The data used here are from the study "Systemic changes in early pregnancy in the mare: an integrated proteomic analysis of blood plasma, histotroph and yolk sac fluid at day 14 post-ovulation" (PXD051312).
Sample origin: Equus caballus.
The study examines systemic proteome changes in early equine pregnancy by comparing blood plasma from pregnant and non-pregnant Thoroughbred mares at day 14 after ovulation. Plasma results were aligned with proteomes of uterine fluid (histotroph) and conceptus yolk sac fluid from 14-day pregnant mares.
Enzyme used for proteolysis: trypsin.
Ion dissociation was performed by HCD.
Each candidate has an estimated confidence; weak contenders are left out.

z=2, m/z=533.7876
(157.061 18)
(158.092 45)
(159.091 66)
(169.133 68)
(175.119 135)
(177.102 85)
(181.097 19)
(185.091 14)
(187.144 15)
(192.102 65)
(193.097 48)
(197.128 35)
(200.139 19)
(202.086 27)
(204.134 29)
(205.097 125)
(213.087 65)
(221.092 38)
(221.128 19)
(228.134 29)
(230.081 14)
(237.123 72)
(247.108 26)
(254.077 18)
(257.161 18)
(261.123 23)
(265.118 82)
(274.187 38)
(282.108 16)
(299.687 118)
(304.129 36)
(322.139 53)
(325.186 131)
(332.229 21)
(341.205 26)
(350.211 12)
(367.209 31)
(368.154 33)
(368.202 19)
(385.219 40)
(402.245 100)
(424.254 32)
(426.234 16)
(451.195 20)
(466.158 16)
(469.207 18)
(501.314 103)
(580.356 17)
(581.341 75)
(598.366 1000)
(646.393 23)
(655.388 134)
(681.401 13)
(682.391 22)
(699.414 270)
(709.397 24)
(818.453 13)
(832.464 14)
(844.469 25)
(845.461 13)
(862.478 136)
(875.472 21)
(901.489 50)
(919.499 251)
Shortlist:
  FGYTPVQVR (99%)
Calculated mass: 1065.5607 Da; Precursor mass error: -0.1 ppm; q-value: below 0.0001; Residues whose order the peaks leave open: none
Matched peaks:
(157.061 18) [unknown]
(158.092 45) [y1-NH3]
(159.091 66) [unknown]
(169.133 68) [int. PV-CO]
(175.119 135) [y1]
(177.102 85) [a2]
(181.097 19) [unknown]
(185.091 14) [unknown]
(187.144 15) [unknown]
(192.102 65) [unknown]
(193.097 48) [int. GY-CO]
(197.128 35) [int. PV]
(200.139 19) [int. VQ-CO]
(202.086 27) [unknown]
(204.134 29) [unknown]
(205.097 125) [b2]
(213.087 65) [unknown]
(221.092 38) [int. GY]
(221.128 19) [unknown]
(228.134 29) [int. VQ]
(230.081 14) [unknown]
(237.123 72) [int. YT-CO]
(247.108 26) [int. YT-H2O]
(254.077 18) [unknown]
(257.161 18) [y2-NH3]
(261.123 23) [unknown]
(265.118 82) [int. YT]
(274.187 38) [y2]
(282.108 16) [unknown]
(299.687 118) [y5^2]
(304.129 36) [int. GYT-H2O]
(322.139 53) [int. GYT]
(325.186 131) [int. PVQ]
(332.229 21) [unknown]
(341.205 26) [y6-H2O^2]
(350.211 12) [y6^2]
(367.209 31) [unknown]
(368.154 33) [unknown]
(368.202 19) [unknown]
(385.219 40) [y3-NH3]
(402.245 100) [y3]
(424.254 32) [int. PVQV]
(426.234 16) [int. TPVQ]
(451.195 20) [b4-H2O]
(466.158 16) [unknown]
(469.207 18) [b4]
(501.314 103) [y4]
(580.356 17) [unknown]
(581.341 75) [y5-NH3]
(598.366 1000) [y5]
(646.393 23) [unknown]
(655.388 134) [unknown]
(681.401 13) [y6-H2O]
(682.391 22) [y6-NH3]
(699.414 270) [y6]
(709.397 24) [unknown]
(818.453 13) [unknown]
(832.464 14) [unknown]
(844.469 25) [y7-H2O]
(845.461 13) [unknown]
(862.478 136) [y7]
(875.472 21) [unknown]
(901.489 50) [y8-H2O]
(919.499 251) [y8]